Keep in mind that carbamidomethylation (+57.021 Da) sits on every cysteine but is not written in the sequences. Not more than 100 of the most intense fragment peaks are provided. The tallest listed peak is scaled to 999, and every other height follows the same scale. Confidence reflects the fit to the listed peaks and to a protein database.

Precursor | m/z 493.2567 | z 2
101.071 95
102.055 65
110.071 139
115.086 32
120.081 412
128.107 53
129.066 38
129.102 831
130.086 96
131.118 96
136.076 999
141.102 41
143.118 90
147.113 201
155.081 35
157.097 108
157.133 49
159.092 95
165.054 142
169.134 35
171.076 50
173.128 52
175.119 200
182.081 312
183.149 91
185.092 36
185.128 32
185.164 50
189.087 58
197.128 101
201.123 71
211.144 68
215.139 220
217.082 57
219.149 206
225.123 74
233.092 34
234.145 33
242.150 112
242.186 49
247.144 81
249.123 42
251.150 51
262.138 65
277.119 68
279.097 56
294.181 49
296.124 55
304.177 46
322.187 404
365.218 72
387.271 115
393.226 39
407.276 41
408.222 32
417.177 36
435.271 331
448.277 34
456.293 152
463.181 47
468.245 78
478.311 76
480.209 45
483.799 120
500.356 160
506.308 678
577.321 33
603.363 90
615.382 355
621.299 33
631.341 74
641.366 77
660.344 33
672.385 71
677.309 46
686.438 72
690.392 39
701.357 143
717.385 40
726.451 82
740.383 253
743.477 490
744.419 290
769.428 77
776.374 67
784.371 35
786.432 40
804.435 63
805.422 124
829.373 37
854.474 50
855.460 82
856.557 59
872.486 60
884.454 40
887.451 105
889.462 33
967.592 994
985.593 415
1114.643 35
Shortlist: {"AIHLAPSNY": 0.99}
Modifications: none; Formula: C45H68N12O13; Cleavages seen: 7 of 8; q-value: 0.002; Neutral mass: 984.499 Da
Ion assignments: {"182.08": "y1", "296.12": "y2", "480.21": "y4", "185.13": "b2", "322.19": "b3", "435.27": "b4", "506.31": "b5", "603.36": "b6", "690.39": "b7", "804.44": "b8", "279.10": "y2-NH3", "463.18": "y4-NH3", "304.18": "b3-H2O", "672.39": "b7-H2O", "786.43": "b8-H2O", "157.13": "a2", "407.28": "a4", "478.31": "a5", "110.07": "H immonium", "136.08": "Y immonium"}

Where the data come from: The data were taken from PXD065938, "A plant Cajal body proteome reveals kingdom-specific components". The biological material was derived from Nicotiana benthamiana. Experimental condition: material: leaf nuclear fractions and isolated Cajal bodies; extract: fluorescence-activated sorted nuclei and particles, crosslink reversed; method: label-free, Orbitrap Exploris 480, top20 HCD; pooled peak list. Protein digestion was performed with trypsin. These are deconvoluted peaks, so an ion of higher charge, the precursor included, can appear at its 1+ m/z.